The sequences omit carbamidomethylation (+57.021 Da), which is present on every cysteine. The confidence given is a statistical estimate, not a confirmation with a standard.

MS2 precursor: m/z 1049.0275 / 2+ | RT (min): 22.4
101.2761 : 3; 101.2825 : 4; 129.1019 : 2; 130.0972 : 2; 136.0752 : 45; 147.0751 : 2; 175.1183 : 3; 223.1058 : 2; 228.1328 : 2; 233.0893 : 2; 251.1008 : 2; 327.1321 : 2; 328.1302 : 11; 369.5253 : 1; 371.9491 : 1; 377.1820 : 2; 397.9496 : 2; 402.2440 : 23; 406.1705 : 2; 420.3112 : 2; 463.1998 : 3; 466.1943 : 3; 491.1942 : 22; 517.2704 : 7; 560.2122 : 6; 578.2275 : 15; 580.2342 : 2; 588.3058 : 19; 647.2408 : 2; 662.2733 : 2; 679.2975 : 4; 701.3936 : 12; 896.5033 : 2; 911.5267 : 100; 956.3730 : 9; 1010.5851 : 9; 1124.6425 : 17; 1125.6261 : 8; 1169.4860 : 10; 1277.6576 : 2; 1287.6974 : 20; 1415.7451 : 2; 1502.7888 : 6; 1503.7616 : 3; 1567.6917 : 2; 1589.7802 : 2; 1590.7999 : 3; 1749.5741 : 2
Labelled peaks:
mz,ion
136.08,immonium Y
175.12,y1
223.11,YS-CO internal
228.13,GGI internal
233.09,YS-H2O internal
251.10,YS internal
377.18,YNV internal
402.24,y4
406.17,QYN internal
466.19,YSSQ internal
517.27,y5
588.31,y6
701.39,y7
911.53,y9
956.37,b8-NH3
1010.59,y10
1124.64,y11
1169.49,b10-NH3
1287.70,y12
1415.75,y13
1502.79,y14
Call: CALYSSQYNVPIIADGGIR
Confidence: very strong
Modifications: only the fixed ones
Chemical formula: C92H145N25O29S
Monoisotopic mass: 2096.0361 Da
Backbone bonds with an ion: 11 of 18
Species: Dictyostelium discoideum
Observed mass: 2096.040 Da

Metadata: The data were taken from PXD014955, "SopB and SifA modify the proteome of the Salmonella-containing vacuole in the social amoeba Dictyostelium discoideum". The study covers Dictyostelium discoideum and Salmonella enterica subsp. enterica serovar Typhimurium str. 14028S. The sample: fraction: gel slice 5. The peptides result from digestion with trypsin. The peptide ions were fragmented by HCD; the mass spectrometer was Q Exactive.